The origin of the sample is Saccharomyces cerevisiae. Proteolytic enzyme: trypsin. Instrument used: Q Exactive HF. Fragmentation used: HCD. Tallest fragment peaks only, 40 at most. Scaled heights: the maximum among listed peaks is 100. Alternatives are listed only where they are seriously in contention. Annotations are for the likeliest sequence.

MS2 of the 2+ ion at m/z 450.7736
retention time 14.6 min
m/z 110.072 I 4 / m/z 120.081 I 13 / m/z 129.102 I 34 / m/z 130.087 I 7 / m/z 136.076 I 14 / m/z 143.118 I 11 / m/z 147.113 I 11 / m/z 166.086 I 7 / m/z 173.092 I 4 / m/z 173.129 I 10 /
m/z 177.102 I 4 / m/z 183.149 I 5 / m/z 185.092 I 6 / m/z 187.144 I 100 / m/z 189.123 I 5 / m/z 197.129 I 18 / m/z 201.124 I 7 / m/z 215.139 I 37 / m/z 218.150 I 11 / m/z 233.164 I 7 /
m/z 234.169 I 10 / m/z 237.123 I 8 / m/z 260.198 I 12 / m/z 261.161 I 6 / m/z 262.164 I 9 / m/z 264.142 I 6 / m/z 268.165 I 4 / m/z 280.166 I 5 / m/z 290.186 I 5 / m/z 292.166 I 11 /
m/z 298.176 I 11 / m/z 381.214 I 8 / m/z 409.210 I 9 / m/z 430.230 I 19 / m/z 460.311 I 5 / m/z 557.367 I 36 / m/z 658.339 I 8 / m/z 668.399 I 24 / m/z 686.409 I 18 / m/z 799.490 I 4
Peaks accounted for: 129.102: y1-H2O | 130.087: y1-NH3 | 147.113: y1 | 173.129: internal-SI-CO | 185.092: internal-PS | 187.144: a2 | 197.129: b2-H2O | 201.124: internal-SI | 215.139: b2 | 260.198: y2 | 280.166: internal-PSI-H2O | 298.176: internal-PSI | 460.311: y4 | 557.367: y5 | 668.399: y6-H2O | 686.409: y6 | 799.490: y7
Sequence: TLEPSIIK
Match probability: 99%
Could also be: none in contention
Mods: none
Molecular formula: C41H73N9O13
Calculated monoisotopic mass: 899.5328 Da
Matched intensity: 65%
Bond coverage: 6 of 7
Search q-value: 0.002
Source protein: Uncharacterized protein YMR196W (YMR196W, Q04336)
Protein's organism: Saccharomyces cerevisiae
Order taken from the database: S5-I6